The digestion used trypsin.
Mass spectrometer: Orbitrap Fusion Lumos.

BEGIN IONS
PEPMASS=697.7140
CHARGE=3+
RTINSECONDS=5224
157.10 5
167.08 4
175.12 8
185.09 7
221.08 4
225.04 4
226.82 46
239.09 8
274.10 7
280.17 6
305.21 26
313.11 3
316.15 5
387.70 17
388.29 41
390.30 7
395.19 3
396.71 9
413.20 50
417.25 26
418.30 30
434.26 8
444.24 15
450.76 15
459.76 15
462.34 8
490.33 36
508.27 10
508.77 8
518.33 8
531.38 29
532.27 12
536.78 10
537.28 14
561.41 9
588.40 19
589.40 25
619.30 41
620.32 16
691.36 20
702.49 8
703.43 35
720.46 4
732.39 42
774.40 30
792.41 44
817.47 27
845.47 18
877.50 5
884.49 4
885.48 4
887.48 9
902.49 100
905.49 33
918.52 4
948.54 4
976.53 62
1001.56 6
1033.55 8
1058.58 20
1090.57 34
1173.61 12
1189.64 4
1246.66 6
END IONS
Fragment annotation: y1 175.12, y3 417.25, y4 532.27, y5 619.30, y6 732.39, y7 845.47, y8 902.49, y9 1001.56, y10 1058.58, y11 1173.61, b1 418.30, b2 531.38, b3 588.40, b4 703.43, b5 817.47, b6 918.52, b7 1033.55, b8 1090.57, b9 1189.64, b10 1246.66, y8-H2O 884.49, a1 390.30, int. GV 157.10, int. TDG 274.10, int. LSD 316.15, intact tag 305.21
Best match: (tmtpro)-LLGDNTDGVGLLSDLER (confidence 99%)
Mods: a TMTpro tag on the N-terminus; Monoisotopic mass: 2090.1180 Da; Mass error: +1.0 ppm; Share of listed intensity explained: 46%; Backbone bonds with an ion: 15 of 16; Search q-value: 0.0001; Observed mass: 2090.120 Da